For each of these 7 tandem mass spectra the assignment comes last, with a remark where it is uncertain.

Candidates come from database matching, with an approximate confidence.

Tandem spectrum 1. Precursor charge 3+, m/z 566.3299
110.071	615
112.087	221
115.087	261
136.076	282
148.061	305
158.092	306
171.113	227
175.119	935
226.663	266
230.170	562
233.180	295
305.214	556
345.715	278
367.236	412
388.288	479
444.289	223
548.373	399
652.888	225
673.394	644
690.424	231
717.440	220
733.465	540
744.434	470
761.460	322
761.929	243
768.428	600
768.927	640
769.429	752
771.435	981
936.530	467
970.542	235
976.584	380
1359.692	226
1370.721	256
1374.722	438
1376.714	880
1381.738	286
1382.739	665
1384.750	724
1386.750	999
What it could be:
* (+304.21)-RTQAPTK(+304.21)ASE (prob. 90%)
Fragment ions: 112.087 imm(R-NH3), 148.061 y1, 305.214 cleaved tag, 345.715 b3++, 673.394 b3-NH3, 690.424 b3, 733.465 a4, 744.434 b4-NH3, 761.460 b4, 936.530 y6

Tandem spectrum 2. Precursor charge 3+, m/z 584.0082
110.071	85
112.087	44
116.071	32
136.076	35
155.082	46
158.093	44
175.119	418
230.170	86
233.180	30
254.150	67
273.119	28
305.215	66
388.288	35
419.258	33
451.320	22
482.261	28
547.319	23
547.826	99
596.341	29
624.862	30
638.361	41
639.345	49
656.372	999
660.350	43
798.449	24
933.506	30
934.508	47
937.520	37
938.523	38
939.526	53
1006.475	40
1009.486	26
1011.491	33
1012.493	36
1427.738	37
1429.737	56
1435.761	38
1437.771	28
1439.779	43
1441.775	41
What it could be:
* (+304.21)-NQK(+304.21)DPGVLDR (prob. 99%)
Fragment ions: 112.087 imm(R-NH3), 155.082 int PG, 158.093 y1-NH3, 175.119 y1, 254.150 int PGV, 273.119 y2-NH3, 305.215 cleaved tag, 419.258 b1, 482.261 int PGVLD, 547.319 b2, 547.826 b4++, 624.862 b6++, 638.361 y6-H2O, 639.345 y6-NH3, 656.372 y6

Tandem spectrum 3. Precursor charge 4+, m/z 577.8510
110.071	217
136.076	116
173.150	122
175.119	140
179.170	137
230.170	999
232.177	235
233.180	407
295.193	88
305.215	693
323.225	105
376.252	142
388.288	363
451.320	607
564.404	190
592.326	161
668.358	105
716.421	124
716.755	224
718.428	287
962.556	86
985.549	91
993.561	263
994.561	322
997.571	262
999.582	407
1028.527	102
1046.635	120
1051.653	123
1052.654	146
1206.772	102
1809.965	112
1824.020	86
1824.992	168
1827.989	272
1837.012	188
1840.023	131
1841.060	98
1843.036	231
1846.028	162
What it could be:
* (+304.21)-K(+304.21)SEDDEK(+304.21)LK(+304.21) (prob. 90%)
Fragment ions: 305.215 cleaved tag, 451.320 y1, 564.404 y2, 592.326 b5++, 1841.060 b8-NH3

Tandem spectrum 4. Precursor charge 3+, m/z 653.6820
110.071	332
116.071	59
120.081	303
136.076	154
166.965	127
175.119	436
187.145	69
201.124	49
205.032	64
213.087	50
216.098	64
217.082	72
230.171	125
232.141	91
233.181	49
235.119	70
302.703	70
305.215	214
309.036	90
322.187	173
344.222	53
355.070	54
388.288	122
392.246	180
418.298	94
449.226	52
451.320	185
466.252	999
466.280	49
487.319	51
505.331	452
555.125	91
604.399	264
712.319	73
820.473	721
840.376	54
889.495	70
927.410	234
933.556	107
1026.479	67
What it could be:
* (+304.21)-SIVTDLVSQMDPHGR (prob. 99%)
Fragment ions: 110.071 imm(H), 175.119 y1, 201.124 int VT, 213.087 int DP, 216.098 int SQ, 217.082 int TD, 232.141 y2, 235.119 int PH, 305.215 cleaved tag, 392.246 b1, 449.226 y4-NH3, 466.252 y4, 487.319 b2-H2O, 505.331 b2, 604.399 b3, 712.319 y6, 820.473 b5, 840.376 y7, 927.410 y8, 933.556 b6, 1026.479 y9

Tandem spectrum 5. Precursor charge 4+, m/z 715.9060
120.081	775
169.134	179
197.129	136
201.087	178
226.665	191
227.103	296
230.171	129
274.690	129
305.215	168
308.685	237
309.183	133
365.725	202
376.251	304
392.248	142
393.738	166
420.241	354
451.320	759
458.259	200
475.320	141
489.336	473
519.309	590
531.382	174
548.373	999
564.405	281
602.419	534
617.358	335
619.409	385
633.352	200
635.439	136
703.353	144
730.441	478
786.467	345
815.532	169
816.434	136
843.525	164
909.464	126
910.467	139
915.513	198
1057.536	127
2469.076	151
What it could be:
* (+304.21)-DVPVAEEVSALFAGELNPVAPK(+304.21) (prob. 90%)
Fragment ions: 120.081 imm(F), 169.134 int VP-CO, 197.129 int VP, 201.087 int AE, 274.690 y2++, 305.215 cleaved tag, 392.248 a1, 420.241 b1, 451.320 y1, 519.309 b2, 548.373 y2, 619.409 y3, 786.467 b5, 815.532 y5, 915.513 b6

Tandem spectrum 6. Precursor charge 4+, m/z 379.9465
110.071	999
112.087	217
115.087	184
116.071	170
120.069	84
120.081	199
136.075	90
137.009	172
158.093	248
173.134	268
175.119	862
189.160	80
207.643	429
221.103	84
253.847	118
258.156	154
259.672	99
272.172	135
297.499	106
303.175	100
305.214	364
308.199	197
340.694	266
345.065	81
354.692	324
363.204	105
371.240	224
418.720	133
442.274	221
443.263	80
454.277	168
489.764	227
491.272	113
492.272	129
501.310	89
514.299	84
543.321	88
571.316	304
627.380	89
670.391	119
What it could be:
* (+304.21)-HEHQVM(+15.99)LM(+15.99)R (prob. 99%)
Fragment ions: 110.071 imm(H), 112.087 imm(R-NH3), 158.093 y1-NH3, 175.119 y1, 258.156 y2-CH4SO, 305.214 cleaved tag, 354.692 b3++, 371.240 y3-CH4SO, 418.720 b4++, 442.274 b1, 543.321 a2, 571.316 b2

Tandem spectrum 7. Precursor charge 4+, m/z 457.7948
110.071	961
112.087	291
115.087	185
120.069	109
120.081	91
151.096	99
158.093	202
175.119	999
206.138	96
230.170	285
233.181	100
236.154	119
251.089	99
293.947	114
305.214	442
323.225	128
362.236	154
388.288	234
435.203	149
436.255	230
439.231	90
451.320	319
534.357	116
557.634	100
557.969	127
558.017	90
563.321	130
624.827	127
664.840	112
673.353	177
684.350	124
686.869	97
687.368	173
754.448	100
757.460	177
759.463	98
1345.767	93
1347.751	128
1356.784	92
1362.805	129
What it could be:
* (+304.21)-K(+304.21)GVAEQK(+304.21)R (prob. 60%)
Fragment ions: 112.087 imm(R-NH3), 158.093 y1-NH3, 175.119 y1, 305.214 cleaved tag

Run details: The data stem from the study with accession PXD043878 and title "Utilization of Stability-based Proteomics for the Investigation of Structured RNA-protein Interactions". The analysed material came from Homo sapiens. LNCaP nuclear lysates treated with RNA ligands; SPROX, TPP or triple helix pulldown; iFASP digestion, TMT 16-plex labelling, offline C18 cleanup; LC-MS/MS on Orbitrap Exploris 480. Conditions of this sample: strain: LNCaP; material: nuclear lysate. Proteins were digested with trypsin. Peptides were fragmented with HCD and the spectra were recorded on Orbitrap Exploris 480.